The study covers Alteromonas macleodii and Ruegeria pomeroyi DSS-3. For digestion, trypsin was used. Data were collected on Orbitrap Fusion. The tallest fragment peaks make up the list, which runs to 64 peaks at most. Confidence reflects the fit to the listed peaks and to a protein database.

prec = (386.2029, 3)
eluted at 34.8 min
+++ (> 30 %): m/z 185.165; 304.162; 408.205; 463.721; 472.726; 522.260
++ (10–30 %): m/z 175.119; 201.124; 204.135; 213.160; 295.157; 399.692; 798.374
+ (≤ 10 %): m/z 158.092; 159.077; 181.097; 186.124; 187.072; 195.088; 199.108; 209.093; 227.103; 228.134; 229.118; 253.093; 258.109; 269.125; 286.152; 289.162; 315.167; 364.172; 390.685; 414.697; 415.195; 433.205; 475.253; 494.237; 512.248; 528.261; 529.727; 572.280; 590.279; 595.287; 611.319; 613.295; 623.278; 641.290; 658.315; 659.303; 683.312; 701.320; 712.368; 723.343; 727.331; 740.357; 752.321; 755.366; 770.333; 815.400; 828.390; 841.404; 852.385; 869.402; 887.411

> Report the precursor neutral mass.
Applying (m/z − 1.00728) × 3 yields 1155.587 Da.

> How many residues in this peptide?
9 residues.

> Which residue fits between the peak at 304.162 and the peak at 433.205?
The peaks are 129.043 apart, matching glutamate (E) with residue mass 129.043.

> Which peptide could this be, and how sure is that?
IVEPEREER
Reliability: 99%
Lower-ranked matches: -

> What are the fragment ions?
y1-NH3 (158.092), y1 (175.119), a2 (185.165), internal EP-CO (199.108), internal VE-CO (201.124), internal EP-H2O (209.093), b2 (213.160), internal EP (227.103), internal VE (229.118), y2-H2O (286.152), y4++ (295.157), y2 (304.162), y6-NH3++ (399.692), y6++ (408.205), y3-H2O (415.195), y3 (433.205), y7-H2O++ (463.721), y7++ (472.726), internal EPER (512.248), y8++ (522.260), y4-NH3 (572.280), internal PEREE (641.290), y5-NH3 (701.320), y6-NH3 (798.374), y6 (815.400)

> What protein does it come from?
DUF4139 domain-containing protein (SPO3713, Q5LM51, Ruegeria pomeroyi), residues 314 to 322.

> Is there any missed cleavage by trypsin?
Missed cleavages: 1; C-terminal to R6.

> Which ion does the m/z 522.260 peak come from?
The annotation at m/z 522.260 is y8++, which stands for the last 8 residues (VEPEREER), charge 2+.